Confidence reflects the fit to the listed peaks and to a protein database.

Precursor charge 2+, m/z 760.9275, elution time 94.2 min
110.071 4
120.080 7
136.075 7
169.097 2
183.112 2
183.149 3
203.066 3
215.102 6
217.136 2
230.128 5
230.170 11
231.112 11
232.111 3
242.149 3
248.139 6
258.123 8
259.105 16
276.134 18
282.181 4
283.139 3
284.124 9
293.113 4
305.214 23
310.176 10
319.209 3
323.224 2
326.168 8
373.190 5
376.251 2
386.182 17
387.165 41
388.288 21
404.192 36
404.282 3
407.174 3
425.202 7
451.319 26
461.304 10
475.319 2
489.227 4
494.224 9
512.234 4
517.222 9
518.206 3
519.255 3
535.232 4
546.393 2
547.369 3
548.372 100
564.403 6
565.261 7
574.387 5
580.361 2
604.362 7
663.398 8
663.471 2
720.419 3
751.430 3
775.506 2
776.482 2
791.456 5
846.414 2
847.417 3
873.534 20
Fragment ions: 451.319 y1 +K(+304.21), 548.372 y2 +P, 663.398 y3 +D, 776.482 y4 +L, 873.534 y5 +P, 276.134 b2 +QF, 404.192 b3 +Q, 535.232 b4 +M, 258.123 b2-H2O, 259.105 b2-NH3, 386.182 b3-H2O, 387.165 b3-NH3, 517.222 b4-H2O, 518.206 b4-NH3, 248.139 a2, 326.168 int PLD, 373.190 int QMI, 407.174 int FQM, 120.080 imm. F, 305.214 tag ion
Interpretation: QFQMIPLDPK(+304.21)
Estimated confidence: 99%
PTMs: a TMTpro tag on K10
Chemical formula: C64[13C]7H114N14[15N]2O18S
Intensity explained: 63%
Protein match: Thrombospondin-1 (Thbs1, Q80YQ1)
Organism: Mus musculus
Residues the ladder does not order: Q1-F2

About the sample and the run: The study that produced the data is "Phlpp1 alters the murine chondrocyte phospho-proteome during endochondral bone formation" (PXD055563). The analysed material came from Mus musculus. The sample: material: chondrocytes; extract: total protein (unenriched); fraction: 04. For digestion, trypsin was used. The data come from Orbitrap Fusion Lumos.